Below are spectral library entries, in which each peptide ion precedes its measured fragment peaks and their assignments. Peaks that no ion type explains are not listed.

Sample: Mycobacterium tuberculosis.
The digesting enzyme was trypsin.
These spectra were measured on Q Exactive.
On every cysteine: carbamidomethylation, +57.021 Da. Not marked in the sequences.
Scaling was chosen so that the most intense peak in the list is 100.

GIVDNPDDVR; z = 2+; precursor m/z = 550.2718
(112.09, 7) (R-NH3 immonium)
(143.12, 99) (a2)
(158.09, 21) (y1-NH3)
(171.11, 45) (b2)
(175.12, 82) (y1)
(270.18, 8) (b3)
(274.19, 100) (y2)
(389.21, 8) (y3)
(601.29, 61) (y5)
(715.33, 43) (y6)
(830.36, 48) (y7)
(929.44, 23) (y8)
ID confidence: very high, 99%

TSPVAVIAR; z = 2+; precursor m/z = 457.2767
(158.09, 31) (y1-NH3)
(161.09, 16) (a2)
(175.12, 100) (y1)
(189.09, 11) (b2)
(229.13, 12) (y2-NH3)
(246.15, 11) (y2)
(359.24, 10) (y3)
(529.35, 93) (y5)
(628.42, 25) (y6)
(725.47, 33) (y7)
ID confidence: very high, 99%